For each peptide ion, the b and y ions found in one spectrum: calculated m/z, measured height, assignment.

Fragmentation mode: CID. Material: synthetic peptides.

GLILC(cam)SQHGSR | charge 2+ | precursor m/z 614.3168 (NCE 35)
{175.119, 1} = y1
{262.151, 5} = y2
{284.197, 29} = b3
{319.172, 22} = y3
{336.165, 1} = y6(2+)
{397.281, 9} = b4
{416.180, 18} = y7(2+)
{455.234, 4} = b8(2+)
{456.231, 35} = y4
{472.722, 79} = y8(2+)
{483.745, 6} = b9(2+)
{527.261, 15} = b10(2+)
{529.264, 72} = y9(2+)
{557.312, 16} = b5
{584.290, 14} = y5
{585.806, 6} = y10(2+)
{644.344, 2} = b6
{671.322, 53} = y6
{772.402, 5} = b7
{831.353, 100} = y7
{909.461, 21} = b8
{944.437, 63} = y8
{966.483, 7} = b9
{1053.515, 7} = b10
{1057.521, 5} = y9

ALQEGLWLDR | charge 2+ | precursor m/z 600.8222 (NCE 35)
{175.119, 12} = y1
{185.128, 6} = b2
{290.146, 25} = y2
{313.187, 17} = b3
{403.230, 42} = y3
{442.230, 31} = b4
{444.732, 8} = y7(2+)
{499.251, 50} = b5
{508.762, 75} = y8(2+)
{565.304, 35} = y9(2+)
{589.309, 100} = y4
{612.335, 23} = b6
{702.393, 19} = y5
{759.415, 65} = y6
{798.414, 21} = b7
{888.457, 58} = y7
{911.499, 17} = b8
{1016.516, 23} = y8
{1026.526, 15} = b9

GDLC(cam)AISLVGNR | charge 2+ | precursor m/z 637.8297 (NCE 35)
{286.140, 3} = b3
{289.162, 14} = y2
{346.183, 80} = y3
{445.252, 57} = y4
{446.170, 21} = b4
{495.263, 8} = y9(2+)
{517.208, 25} = b5
{551.805, 13} = y10(2+)
{558.336, 28} = y5
{609.319, 3} = y11(2+)
{630.292, 54} = b6
{645.368, 100} = y6
{717.324, 20} = b7
{758.452, 38} = y7
{829.489, 27} = y8
{830.408, 36} = b8
{929.476, 62} = b9
{986.498, 13} = b10
{989.520, 8} = y9
{1100.541, 3} = b11

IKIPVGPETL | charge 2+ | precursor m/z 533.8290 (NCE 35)
{233.150, 10} = y2
{242.186, 42} = b2
{276.199, 1} = b5(2+)
{353.237, 2} = b7(2+)
{355.270, 25} = b3
{417.758, 4} = b8(2+)
{452.323, 5} = b4
{459.245, 28} = y4
{468.282, 61} = b9(2+)
{477.287, 20} = y9(2+)
{516.266, 82} = y5
{551.392, 23} = b5
{608.413, 5} = b6
{615.335, 3} = y6
{712.388, 50} = y7
{825.472, 100} = y8
{834.508, 15} = b8
{935.556, 10} = b9
{953.567, 6} = y9

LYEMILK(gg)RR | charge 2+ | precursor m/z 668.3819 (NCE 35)
{277.155, 29} = b2
{331.220, 2} = y2
{343.725, 3} = y4(2+)
{400.267, 7} = y5(2+)
{406.197, 31} = b3
{465.787, 100} = y6(2+)
{503.276, 7} = b7(2+)
{530.308, 19} = y7(2+)
{537.238, 20} = b4
{573.358, 6} = y3
{581.326, 9} = b8(2+)
{611.840, 59} = y8(2+)
{650.322, 63} = b5
{686.442, 4} = y4
{763.406, 6} = b6
{799.526, 5} = y5
{930.567, 3} = y6
{1005.544, 6} = b7
{1059.609, 3} = y7
{1161.645, 35} = b8

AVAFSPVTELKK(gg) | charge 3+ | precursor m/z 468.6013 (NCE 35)
{171.113, 7} = b2
{242.150, 2} = b3
{366.716, 2} = y5(2+)
{389.218, 2} = b4
{502.335, 2} = y3
{508.293, 11} = y8(2+)
{573.303, 1} = b6
{581.827, 10} = y9(2+)
{617.346, 100} = y10(2+)
{732.425, 3} = y5
{928.546, 1} = y7

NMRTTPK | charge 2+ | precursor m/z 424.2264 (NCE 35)
{147.113, 4} = y1
{244.166, 42} = y2
{246.091, 2} = b2
{301.685, 1} = y5(2+)
{302.647, 2} = b5(2+)
{345.213, 4} = y3
{351.174, 10} = b6(2+)
{367.205, 9} = y6(2+)
{402.192, 78} = b3
{446.261, 3} = y4
{503.239, 4} = b4
{602.362, 10} = y5
{604.287, 100} = b5
{701.340, 2} = b6
{733.403, 2} = y6

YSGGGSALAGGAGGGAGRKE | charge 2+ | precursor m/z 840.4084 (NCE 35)
{422.167, 2} = b5
{489.278, 10} = y4
{494.252, 2} = y12(2+)
{509.199, 1} = b6
{560.315, 8} = y5
{586.313, 4} = y14(2+)
{617.337, 11} = y6
{629.829, 4} = y15(2+)
{658.339, 9} = y16(2+)
{674.358, 9} = y7
{686.850, 10} = y17(2+)
{693.320, 13} = b8
{715.361, 51} = y18(2+)
{731.379, 39} = y8
{758.877, 36} = y19(2+)
{764.357, 16} = b9
{766.882, 12} = b19(2+)
{802.417, 15} = y9
{821.379, 2} = b10
{859.438, 26} = y10
{916.460, 99} = y11
{949.437, 2} = b12
{987.497, 100} = y12
{1006.459, 2} = b13
{1100.581, 40} = y13
{1171.618, 17} = y14
{1191.539, 2} = b16
{1258.650, 5} = y15
{1315.671, 3} = y16
{1404.661, 6} = b18